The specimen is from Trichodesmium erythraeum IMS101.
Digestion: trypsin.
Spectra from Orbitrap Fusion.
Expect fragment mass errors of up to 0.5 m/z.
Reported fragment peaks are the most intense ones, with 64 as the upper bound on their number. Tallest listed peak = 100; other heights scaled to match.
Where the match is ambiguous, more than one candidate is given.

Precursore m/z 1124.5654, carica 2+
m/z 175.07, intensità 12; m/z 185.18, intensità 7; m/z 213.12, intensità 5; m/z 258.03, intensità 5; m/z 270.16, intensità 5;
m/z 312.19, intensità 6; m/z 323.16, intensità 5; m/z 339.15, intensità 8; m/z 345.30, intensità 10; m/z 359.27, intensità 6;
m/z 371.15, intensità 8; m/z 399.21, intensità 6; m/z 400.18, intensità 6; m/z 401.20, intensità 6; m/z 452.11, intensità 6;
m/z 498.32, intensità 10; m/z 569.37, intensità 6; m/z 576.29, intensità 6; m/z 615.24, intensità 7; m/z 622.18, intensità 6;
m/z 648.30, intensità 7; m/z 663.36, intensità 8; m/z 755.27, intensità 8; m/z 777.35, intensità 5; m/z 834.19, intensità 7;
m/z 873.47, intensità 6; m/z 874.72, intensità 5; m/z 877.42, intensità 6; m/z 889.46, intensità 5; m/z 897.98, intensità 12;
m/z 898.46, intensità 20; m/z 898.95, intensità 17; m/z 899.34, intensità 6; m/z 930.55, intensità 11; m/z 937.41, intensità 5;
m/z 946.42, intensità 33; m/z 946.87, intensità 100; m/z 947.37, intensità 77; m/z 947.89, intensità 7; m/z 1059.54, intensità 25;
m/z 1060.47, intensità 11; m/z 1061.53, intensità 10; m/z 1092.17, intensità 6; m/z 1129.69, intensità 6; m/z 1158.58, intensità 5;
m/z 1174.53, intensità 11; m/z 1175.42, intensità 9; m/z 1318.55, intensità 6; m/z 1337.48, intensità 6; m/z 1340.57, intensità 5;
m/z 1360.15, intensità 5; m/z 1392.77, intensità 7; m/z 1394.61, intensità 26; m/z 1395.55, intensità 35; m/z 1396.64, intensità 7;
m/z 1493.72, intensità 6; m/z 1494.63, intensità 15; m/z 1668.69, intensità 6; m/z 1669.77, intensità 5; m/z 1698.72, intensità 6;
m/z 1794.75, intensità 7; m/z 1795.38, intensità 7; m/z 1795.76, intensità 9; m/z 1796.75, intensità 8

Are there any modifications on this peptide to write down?
None to report.

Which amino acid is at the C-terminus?
Arginine (R)

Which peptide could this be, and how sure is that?
LVGSPPGFVGYDEGGQLTEAVR
Match confidence: secure, 99%

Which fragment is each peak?
y18²⁺ = 946.87 | y13 = 1394.61 | y10 = 1059.54 | y17²⁺ = 897.98 | y1 = 175.07 | y10 M+1 = 1060.47 | y9 = 930.55 | y11 = 1174.53 | y3 = 345.30 | y11 M+1 = 1175.42 | b4-H2O = 339.15 | b8 = 755.27 | y17 = 1794.75 | a2 = 185.18 | y12 = 1337.48 | y8 = 873.47 | y14 = 1493.72 | b13 = 1318.55 | b2 = 213.12 | b3 = 270.16

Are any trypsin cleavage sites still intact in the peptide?
There are none.

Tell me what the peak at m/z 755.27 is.
The peak at m/z 755.27 is b8: the first 8 residues (LVGSPPGF), charge 1+.